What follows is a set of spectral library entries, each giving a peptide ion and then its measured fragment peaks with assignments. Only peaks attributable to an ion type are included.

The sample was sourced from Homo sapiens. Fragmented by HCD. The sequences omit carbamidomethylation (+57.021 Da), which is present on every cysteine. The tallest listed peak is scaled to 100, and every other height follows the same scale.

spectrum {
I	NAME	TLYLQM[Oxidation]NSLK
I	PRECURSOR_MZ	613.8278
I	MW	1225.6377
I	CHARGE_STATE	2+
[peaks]
101.072 9 "imm Q"
129.103 24 "y1-H2O"
130.087 10 "y1-NH3"
136.076 52 "imm Y"
147.113 15 "y1"
173.129 2 "internal SL-CO"
187.144 100 "a2"
201.124 3 "internal SL"
215.139 39 "b2"
249.160 18 "internal LY-CO"
260.197 2 "y2"
277.155 7 "internal LY"
347.229 3 "y3"
378.203 9 "b3"
405.214 2 "internal YLQ"
425.229 2 "y7++"
461.272 4 "y4"
506.761 3 "y8++"
544.311 4 "y5-CH4SO"
608.309 8 "y5"
672.369 7 "y6-CH4SO"
718.357 3 "y6-H2O"
719.342 6 "y6-NH3"
736.367 18 "y6"
785.454 11 "y7-CH4SO"
849.453 18 "y7"
948.517 19 "y8-CH4SO"
1012.516 23 "y8"
}
Est. probability: 0.99

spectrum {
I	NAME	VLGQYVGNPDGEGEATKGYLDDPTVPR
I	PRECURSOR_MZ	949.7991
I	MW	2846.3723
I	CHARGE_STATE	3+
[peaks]
101.071 6 "imm Q"
136.076 6 "imm Y"
185.165 57 "a2"
186.088 20 "internal GQ"
213.087 5 "internal PD"
213.160 39 "b2"
235.145 6 "internal YV-CO"
255.146 5 "y2-NH3"
263.139 8 "internal YV"
270.182 8 "b3"
272.173 26 "y2"
292.129 4 "internal QY"
299.172 17 "internal LGQ"
349.151 14 "internal GQY"
398.241 20 "b4"
448.220 10 "internal GQYV"
462.235 8 "internal LGQY"
533.310 10 "a5"
544.278 5 "b5-NH3"
561.305 19 "b5"
569.343 100 "y5"
585.218 3 "internal PDGEGE"
632.377 3 "a6"
660.376 6 "b6"
684.369 19 "y6"
799.400 4 "y7"
814.413 6 "b8-NH3"
831.442 4 "b8"
912.479 9 "y8"
1075.551 4 "y9"
1132.563 17 "y10"
}
Est. probability: 0.99

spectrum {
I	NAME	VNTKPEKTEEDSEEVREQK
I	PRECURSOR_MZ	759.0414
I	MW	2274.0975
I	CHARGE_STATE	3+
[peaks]
186.124 11 "a2"
197.093 19 "b2-NH3"
214.119 100 "b2"
257.161 14 "y2-H2O"
258.146 20 "y2-NH3"
315.166 43 "b3"
355.199 20 "internal KPE"
386.209 9 "y3-H2O"
560.314 19 "y4"
659.385 35 "y5"
788.438 37 "y6"
803.871 12 "y13++"
916.934 89 "y15++"
987.488 11 "y8-NH3"
1004.505 78 "y8"
1119.535 47 "y9"
1248.572 32 "y10"
1478.677 17 "y12"
1479.674 18 "y12 M+1"
}
Est. probability: 0.99

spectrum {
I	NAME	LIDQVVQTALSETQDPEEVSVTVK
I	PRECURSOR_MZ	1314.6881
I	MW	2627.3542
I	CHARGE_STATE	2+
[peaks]
147.113 13 "y1"
199.181 30 "a2"
227.176 25 "b2"
228.135 10 "internal QV"
244.093 42 "internal DQ"
246.181 11 "y2"
286.177 9 "internal TAL"
342.205 17 "b3"
343.162 45 "internal DQV"
347.230 27 "y3"
356.147 22 "internal PEE"
442.232 22 "internal DQVV"
446.291 10 "y4"
455.214 31 "internal PEEV"
456.247 30 "internal IDQV"
470.262 44 "b4"
533.329 38 "y5"
541.335 15 "a5"
569.329 41 "b5"
632.398 25 "y6"
668.401 11 "b6"
761.442 12 "y7"
796.449 11 "b7"
987.538 100 "y9"
1102.554 16 "y10"
1547.740 16 "y14"
}
Est. probability: 0.99